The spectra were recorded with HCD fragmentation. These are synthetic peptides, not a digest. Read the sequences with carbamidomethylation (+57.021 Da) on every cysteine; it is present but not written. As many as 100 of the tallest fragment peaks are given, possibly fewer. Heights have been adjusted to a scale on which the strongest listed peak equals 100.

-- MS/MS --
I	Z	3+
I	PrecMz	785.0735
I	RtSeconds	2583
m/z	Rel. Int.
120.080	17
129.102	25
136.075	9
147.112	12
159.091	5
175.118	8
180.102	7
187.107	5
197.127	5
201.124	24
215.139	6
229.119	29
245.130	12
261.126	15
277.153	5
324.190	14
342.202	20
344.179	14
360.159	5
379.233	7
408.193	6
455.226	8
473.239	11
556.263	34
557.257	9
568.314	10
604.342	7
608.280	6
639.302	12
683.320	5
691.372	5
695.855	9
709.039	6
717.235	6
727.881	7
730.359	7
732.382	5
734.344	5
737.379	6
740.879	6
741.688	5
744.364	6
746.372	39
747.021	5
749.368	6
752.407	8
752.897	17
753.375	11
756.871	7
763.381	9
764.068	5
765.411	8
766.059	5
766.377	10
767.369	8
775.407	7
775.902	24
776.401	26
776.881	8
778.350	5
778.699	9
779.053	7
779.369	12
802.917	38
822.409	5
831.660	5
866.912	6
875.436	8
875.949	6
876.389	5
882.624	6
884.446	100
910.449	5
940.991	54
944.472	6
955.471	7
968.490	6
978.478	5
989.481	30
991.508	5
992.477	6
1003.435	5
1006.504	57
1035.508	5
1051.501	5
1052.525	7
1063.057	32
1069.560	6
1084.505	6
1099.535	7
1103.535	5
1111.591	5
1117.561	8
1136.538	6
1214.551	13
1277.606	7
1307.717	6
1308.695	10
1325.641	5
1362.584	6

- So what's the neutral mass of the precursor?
  Subtract 1.00728 from the m/z and multiply the result by 3: 2352.199 Da.

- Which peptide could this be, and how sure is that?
  EVIMLYLTLCKPCQQKNSK (prob. 99%)

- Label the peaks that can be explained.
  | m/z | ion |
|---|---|
| 129.102 | y1-H2O+ |
| 136.075 | immonium Y |
| 147.112 | y1+ |
| 197.127 | int(LT-H2O) |
| 201.124 | a2+ |
| 215.139 | int(LT) |
| 229.119 | b2+ |
| 245.130 | int(IM) |
| 277.153 | int(LY) |
| 324.190 | b3-H2O+ |
| 342.202 | b3+ |
| 408.193 | int(MLY) |
| 455.226 | b4-H2O+ |
| 473.239 | b4+ |
| 568.314 | b5-H2O+ |
| 604.342 | y5+ |
| 639.302 | y10++ |
| 695.855 | y11++ |
| 709.039 | y17+++ |
| 737.379 | y12-H2O++ |
| 746.372 | y12++ |
| 802.917 | y13++ |
| 866.912 | b14-NH3++ |
| 875.436 | b14++ |
| 875.949 | y14-NH3++ |
| 884.446 | y14++ |
| 940.991 | y15++ |
| 989.481 | y8+ |
| 1006.504 | y16++ |
| 1063.057 | y17++ |
| 1117.561 | y9+ |
| 1277.606 | y10+ |